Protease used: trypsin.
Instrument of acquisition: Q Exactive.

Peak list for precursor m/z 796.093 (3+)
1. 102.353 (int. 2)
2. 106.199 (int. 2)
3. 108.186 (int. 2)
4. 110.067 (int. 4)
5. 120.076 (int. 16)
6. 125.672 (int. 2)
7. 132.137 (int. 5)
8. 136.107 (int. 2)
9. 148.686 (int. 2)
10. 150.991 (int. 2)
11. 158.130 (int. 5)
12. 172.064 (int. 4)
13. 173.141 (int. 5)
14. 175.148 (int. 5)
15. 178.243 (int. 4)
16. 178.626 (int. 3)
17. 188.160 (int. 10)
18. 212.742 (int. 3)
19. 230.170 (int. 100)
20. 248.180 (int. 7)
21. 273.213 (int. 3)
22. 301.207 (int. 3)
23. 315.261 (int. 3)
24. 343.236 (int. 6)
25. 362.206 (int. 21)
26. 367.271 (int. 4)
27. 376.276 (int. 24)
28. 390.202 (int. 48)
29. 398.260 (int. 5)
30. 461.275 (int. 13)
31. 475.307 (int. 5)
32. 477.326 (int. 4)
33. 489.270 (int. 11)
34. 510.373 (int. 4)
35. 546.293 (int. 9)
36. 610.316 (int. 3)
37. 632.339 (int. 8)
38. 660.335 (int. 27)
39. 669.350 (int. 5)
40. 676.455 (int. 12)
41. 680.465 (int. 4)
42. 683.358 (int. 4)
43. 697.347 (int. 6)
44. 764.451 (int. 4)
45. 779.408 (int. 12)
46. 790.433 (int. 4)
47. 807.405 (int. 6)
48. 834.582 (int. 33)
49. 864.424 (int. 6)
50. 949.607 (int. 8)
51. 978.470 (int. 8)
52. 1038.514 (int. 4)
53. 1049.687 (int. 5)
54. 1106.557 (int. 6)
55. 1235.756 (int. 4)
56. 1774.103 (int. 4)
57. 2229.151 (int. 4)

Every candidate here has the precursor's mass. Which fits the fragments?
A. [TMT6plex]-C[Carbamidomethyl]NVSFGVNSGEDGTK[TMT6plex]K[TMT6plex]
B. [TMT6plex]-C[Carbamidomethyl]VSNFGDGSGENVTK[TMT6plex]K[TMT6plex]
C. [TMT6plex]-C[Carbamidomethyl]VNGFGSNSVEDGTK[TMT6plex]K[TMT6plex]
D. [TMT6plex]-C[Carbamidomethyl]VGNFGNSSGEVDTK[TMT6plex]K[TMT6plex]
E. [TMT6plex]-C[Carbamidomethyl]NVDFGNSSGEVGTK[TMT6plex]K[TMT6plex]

The answer is [TMT6plex]-C[Carbamidomethyl]VGNFGNSSGEVDTK[TMT6plex]K[TMT6plex], option D. b and y ions with a match: 4 for A, 5 for B, 9 for C, 13 for D and 4 for E.

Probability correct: 0.99
Interpreted peaks: 376.276 (y1 +K[TMT6plex]), 367.271 (y2^2 +K[TMT6plex]), 834.582 (y3 +T), 949.607 (y4 +D), 475.307 (y4^2), 790.433 (y11^2), 390.202 (b1 +[TMT6plex]-C[Carbamidomethyl]), 489.270 (b2 +V), 546.293 (b3 +G), 660.335 (b4 +N), 807.405 (b5 +F), 864.424 (b6 +G), 978.470 (b7 +N), 362.206 (a1), 461.275 (a2), 632.339 (a4), 779.408 (a5), 230.170 (cleaved tag)